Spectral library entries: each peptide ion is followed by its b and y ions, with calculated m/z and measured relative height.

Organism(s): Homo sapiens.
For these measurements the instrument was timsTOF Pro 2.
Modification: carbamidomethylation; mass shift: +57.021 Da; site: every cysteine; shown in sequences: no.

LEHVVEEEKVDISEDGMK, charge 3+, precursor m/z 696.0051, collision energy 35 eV
1) (579.244,100.0) [y5]
2) (561.279,76.7) [y10^2]
3) (1250.593,62.7) [y11]
4) (710.870,61.5) [b12^2]
5) (479.261,56.2) [b4]
6) (335.175,51.7) [y3]
7) (666.276,49.2) [y6]
8) (779.360,49.2) [y7]
9) (625.800,46.3) [y11^2]
10) (578.330,40.2) [b5]
11) (836.415,39.7) [b7]
12) (380.193,38.5) [b3]
13) (853.911,38.1) [y15^2]
14) (965.457,33.6) [b8]
15) (993.456,33.2) [y9]
16) (707.372,29.9) [b6]
17) (894.387,24.2) [y8]
18) (1121.551,22.1) [y10]

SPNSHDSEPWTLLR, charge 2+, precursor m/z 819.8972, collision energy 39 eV
1) (299.135,100.0) [b3]
2) (785.467,78.9) [y6]
3) (638.253,74.4) [b6]
4) (914.509,70.8) [y7]
5) (288.203,69.3) [y2]
6) (854.328,65.3) [b8]
7) (523.226,63.8) [b5]
8) (1001.541,61.8) [y8]
9) (1116.568,41.2) [y9]
10) (1351.591,34.7) [b12]
11) (1253.627,24.6) [y10]

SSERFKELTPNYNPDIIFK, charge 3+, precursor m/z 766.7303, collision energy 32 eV
1) (661.343,100.0) [y11^2]
2) (562.293,94.3) [y9^2]
3) (889.921,88.1) [b15^2]
4) (783.881,86.0) [b13^2]
5) (946.463,81.3) [b16^2]
6) (1009.535,71.5) [y8]
7) (732.429,70.5) [y6]
8) (846.454,70.0) [y14^2]
9) (1078.553,68.9) [b9]
10) (977.505,62.7) [b8]
11) (726.859,60.1) [b12^2]
12) (846.472,60.1) [y7]
13) (1076.539,53.9) [b18^2]
14) (1123.578,53.9) [y9]
15) (1175.605,42.0) [b10]

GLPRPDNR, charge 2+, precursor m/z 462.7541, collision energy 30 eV
1) (636.346,100.0) [b6]
2) (289.162,75.8) [y2]
3) (501.242,54.6) [y4]
4) (268.166,52.3) [b3]
5) (657.343,38.6) [y5]
6) (521.319,28.4) [b5]
7) (424.267,27.8) [b4]
8) (750.389,27.4) [b7]
9) (867.480,23.9) [y7]
10) (754.395,4.2) [y6]

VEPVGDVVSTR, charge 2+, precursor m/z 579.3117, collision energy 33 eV
1) (733.384,100.0) [y7]
2) (676.362,49.0) [y6]
3) (832.452,48.7) [y8]
4) (929.505,38.4) [y9]
5) (363.199,27.6) [y3]
6) (795.425,26.0) [b8]
7) (882.457,21.6) [b9]
8) (462.267,19.3) [y4]
9) (229.118,16.0) [b2]
10) (561.336,14.1) [y5]

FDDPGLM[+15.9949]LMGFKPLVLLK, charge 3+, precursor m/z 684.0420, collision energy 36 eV
1) (378.130,100.0) [b3]
2) (894.512,84.9) [y16^2]
3) (957.650,81.0) [y8]
4) (703.419,78.2) [y12^2]
5) (836.998,65.9) [y15^2]
6) (263.103,58.6) [b2]
7) (682.486,54.7) [y6]
8) (1014.671,45.2) [y9]

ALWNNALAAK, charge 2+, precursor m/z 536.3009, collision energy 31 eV
1) (599.294,100.0) [b5]
2) (289.187,89.7) [y3]
3) (485.251,87.1) [b4]
4) (371.208,84.5) [b3]
5) (587.351,78.4) [y6]
6) (473.308,62.9) [y5]
7) (887.473,62.9) [y8]
8) (701.394,62.4) [y7]
9) (402.271,48.5) [y4]
10) (670.331,28.3) [b6]

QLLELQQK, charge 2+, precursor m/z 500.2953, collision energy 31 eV
1) (645.357,100.0) [y5]
2) (516.314,64.7) [y4]
3) (484.277,43.8) [b4]
4) (275.171,38.9) [y2]
5) (758.441,36.9) [y6]
6) (725.419,33.8) [b6]
7) (871.525,26.5) [y7]
8) (403.230,14.4) [y3]

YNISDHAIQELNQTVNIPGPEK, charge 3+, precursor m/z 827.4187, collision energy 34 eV
1) (527.282,100.0) [y5]
2) (278.114,92.9) [b2]
3) (719.880,75.6) [y13^2]
4) (586.273,70.6) [b10^2]
5) (914.437,66.8) [b8]
6) (977.487,66.4) [b17^2]
7) (373.208,53.4) [y3]
8) (853.478,53.4) [y8]
9) (730.315,52.5) [b6]
10) (754.409,50.4) [y7]
11) (763.865,49.2) [b13^2]
12) (1082.584,48.3) [y10]
13) (699.836,46.6) [b12^2]
14) (598.817,46.2) [y11^2]
15) (1196.627,42.0) [y11]
16) (1042.495,39.9) [b9]
17) (920.945,35.7) [b16^2]
18) (478.230,35.3) [b4]
19) (954.525,23.5) [y9]

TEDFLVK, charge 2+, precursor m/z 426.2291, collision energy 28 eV
1) (493.193,100.0) [b4]
2) (621.361,96.3) [y5]
3) (750.403,95.6) [y6]
4) (346.124,91.1) [b3]
5) (506.334,83.7) [y4]

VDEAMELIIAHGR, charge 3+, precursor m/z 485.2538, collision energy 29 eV
1) (553.320,100.0) [y5]
2) (779.489,92.4) [y7]
3) (620.329,81.8) [y11^2]
4) (344.145,70.8) [b3]
5) (440.236,67.9) [y4]
6) (369.199,67.5) [y3]
7) (666.405,56.6) [y6]
8) (454.769,53.7) [y8^2]
9) (677.843,53.3) [y12^2]
10) (520.289,46.0) [y9^2]
11) (908.531,37.1) [y8]
12) (1110.609,35.1) [y10]
13) (1039.572,26.1) [y9]
14) (675.265,3.6) [b6]

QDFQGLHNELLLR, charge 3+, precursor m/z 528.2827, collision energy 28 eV
1) (447.761,100.0) [y7^2]
2) (391.161,54.4) [b3]
3) (727.891,47.2) [y12^2]
4) (532.814,32.4) [y9^2]
5) (514.371,27.8) [y4]
6) (643.414,23.3) [y5]
7) (757.457,16.1) [y6]

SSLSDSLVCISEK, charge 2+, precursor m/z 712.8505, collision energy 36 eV
1) (288.155,100.0) [b3]
2) (935.487,73.7) [y8]
3) (490.214,73.3) [b5]
4) (690.330,69.1) [b7]
5) (735.371,68.7) [y6]
6) (848.455,61.3) [y7]
7) (636.302,58.5) [y5]
8) (1050.514,44.7) [y9]
9) (1137.546,11.1) [y10]

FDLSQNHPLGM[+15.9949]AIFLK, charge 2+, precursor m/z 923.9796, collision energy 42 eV
1) (1327.610,100.0) [b12]
2) (1005.580,99.3) [y9]
3) (591.386,82.8) [y5]
4) (842.379,75.2) [b7]
5) (705.320,73.8) [b6]
6) (1256.573,58.6) [b11]
7) (407.265,46.9) [y3]
8) (1109.537,30.3) [b10]